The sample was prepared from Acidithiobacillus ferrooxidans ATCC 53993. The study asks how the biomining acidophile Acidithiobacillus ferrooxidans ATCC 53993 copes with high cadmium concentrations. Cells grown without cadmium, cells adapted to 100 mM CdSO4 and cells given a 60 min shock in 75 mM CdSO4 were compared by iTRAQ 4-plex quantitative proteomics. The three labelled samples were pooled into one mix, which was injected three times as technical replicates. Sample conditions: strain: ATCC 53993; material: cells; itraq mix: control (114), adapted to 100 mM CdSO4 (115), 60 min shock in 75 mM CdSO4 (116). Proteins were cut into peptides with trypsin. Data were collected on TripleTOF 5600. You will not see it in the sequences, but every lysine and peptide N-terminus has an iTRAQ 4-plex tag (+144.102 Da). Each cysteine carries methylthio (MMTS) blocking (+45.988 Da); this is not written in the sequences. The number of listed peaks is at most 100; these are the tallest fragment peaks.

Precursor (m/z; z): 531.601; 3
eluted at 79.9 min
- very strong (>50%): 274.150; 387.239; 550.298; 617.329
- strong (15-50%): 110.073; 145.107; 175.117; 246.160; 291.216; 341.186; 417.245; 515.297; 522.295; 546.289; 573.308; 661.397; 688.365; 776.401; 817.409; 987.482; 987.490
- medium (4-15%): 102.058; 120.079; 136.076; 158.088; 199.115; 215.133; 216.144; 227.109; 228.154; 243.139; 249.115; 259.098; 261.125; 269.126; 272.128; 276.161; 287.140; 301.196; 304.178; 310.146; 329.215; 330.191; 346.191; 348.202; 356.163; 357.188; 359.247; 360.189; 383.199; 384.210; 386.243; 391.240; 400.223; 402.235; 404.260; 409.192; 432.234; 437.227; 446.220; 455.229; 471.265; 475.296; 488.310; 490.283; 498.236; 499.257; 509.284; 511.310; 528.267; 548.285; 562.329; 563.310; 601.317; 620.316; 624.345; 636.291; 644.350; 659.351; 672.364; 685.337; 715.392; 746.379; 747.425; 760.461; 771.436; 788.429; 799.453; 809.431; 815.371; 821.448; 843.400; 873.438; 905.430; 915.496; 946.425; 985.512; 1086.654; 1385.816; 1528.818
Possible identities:
1. ELYPEEAAELER (firm, 99%)
Share of listed intensity explained: 42%; Bonds covered: 9 of 11; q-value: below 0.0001; Protein match: Transketolase (tkt-2, B7JBD0); Location: 315-326
Fragment ions: 175.117: y1 | 417.245: y3 | 546.289: y4 | 617.329: y5 | 688.365: y6 | 817.409: y7 | 274.150: b1 | 387.239: b2 | 550.298: b3 | 776.401: b5 | 905.430: b6 | 287.140: y2-NH3 | 400.223: y3-NH3 | 528.267: y4-H2O | 246.160: a1 | 359.247: a2 | 522.295: a3 | 261.125: internal-YP | 136.076: immonium Y